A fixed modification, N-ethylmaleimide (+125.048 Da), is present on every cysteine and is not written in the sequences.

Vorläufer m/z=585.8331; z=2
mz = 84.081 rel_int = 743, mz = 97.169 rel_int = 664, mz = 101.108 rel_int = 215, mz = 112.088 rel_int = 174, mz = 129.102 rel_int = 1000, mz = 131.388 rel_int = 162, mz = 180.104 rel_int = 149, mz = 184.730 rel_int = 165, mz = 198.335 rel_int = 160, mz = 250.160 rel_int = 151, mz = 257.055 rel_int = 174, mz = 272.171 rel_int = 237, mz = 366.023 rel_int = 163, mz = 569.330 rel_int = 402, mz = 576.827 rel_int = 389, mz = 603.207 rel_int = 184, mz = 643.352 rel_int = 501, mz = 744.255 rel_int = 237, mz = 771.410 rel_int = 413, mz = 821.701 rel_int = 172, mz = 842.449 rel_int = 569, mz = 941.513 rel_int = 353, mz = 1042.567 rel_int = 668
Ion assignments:
84.081 immonium K-NH3
101.108 a1
112.088 immonium R-NH3
272.171 y2
576.827 prec-H2O(2+)
643.352 y6
771.410 y7
842.449 y8
941.513 y9
1042.567 y10
Candidates, best first:
1. KTVAQAQTAPR (prob. 99%)
Molecular formula: C49H87N17O16; Calculated monoisotopic mass: 1169.6517 Da; Precursor error: -0.0 ppm; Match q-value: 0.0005; Protein: Golgi-specific brefeldin A-resistance guanine nucleotide exchange factor 1 (garz, A1Z8W8); Precursor neutral mass: 1169.652 Da

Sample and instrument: The sample derives from Drosophila melanogaster. Experimental condition: strain: S2R+; material: cells; genotype: control knockdown (lacZ dsRNA). The protein sample was treated with trypsin for digestion. The mass spectrometer used was Q Exactive Plus, with HCD as the fragmentation method.